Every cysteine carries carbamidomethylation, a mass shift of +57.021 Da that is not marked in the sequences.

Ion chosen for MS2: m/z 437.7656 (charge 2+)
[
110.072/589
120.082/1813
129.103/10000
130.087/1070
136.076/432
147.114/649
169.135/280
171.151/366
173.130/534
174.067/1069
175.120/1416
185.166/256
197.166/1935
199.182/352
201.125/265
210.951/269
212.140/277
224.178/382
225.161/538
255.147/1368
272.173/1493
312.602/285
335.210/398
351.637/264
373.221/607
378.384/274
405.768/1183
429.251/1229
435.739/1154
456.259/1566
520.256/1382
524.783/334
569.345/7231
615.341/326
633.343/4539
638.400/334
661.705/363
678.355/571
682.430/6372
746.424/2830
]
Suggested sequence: KLLM(ox)TPR
ID confidence: confident
Theoretical neutral mass: 873.5106 Da; Intensity explained: 57%; Cleavages seen: 6 of 6; Order not shown by the fragments: none
What each peak is: 175.120 [y1] | 272.173 [y2] | 373.221 [y3] | 520.256 [y4] | 633.343 [y5] | 746.424 [y6] | 255.147 [y2-NH3] | 456.259 [y4-CH4SO] | 569.345 [y5-CH4SO] | 682.430 [y6-CH4SO] | 224.178 [b2-H2O] | 225.161 [b2-NH3] | 405.768 [p-CH4SO++] | 429.251 [p-NH3++]

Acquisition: organism=Homo sapiens. The protease used was trypsin. The data were collected using HCD fragmentation.